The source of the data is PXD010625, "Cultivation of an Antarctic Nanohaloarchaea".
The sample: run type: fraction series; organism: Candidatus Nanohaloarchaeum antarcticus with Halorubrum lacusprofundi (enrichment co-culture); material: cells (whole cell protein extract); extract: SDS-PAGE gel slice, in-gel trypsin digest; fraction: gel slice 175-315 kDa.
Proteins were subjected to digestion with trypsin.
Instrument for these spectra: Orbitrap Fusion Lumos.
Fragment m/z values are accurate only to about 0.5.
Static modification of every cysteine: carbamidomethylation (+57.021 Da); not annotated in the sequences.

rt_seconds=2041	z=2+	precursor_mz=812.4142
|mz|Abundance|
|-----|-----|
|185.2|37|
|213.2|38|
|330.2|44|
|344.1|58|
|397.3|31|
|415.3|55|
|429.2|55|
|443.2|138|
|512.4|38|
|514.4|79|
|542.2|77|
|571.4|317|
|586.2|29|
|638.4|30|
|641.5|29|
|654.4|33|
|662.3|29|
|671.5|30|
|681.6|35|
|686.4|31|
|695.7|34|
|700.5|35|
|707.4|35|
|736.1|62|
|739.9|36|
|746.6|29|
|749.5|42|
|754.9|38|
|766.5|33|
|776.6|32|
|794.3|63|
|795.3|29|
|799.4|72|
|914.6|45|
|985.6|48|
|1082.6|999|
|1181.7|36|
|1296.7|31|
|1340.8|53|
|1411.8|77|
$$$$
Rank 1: VLDDVPADLDPVAER 0.99
Mods: none; Chemical formula: C70H114N18O26; Precursor mass error: -0.8 ppm; Matched intensity: 66%; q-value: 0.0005; Stretches of unproven order: V1-L2, P11-R15
Peak assignments: 185.2 (a2); 213.2 (b2); 415.3 (a4); 443.2 (b4); 514.4 (a5); 571.4 (y5); 686.4 (y6); 799.4 (y7); 914.6 (y8); 985.6 (y9); 1082.6 (y10); 1181.7 (y11); 1296.7 (y12); 1411.8 (y13)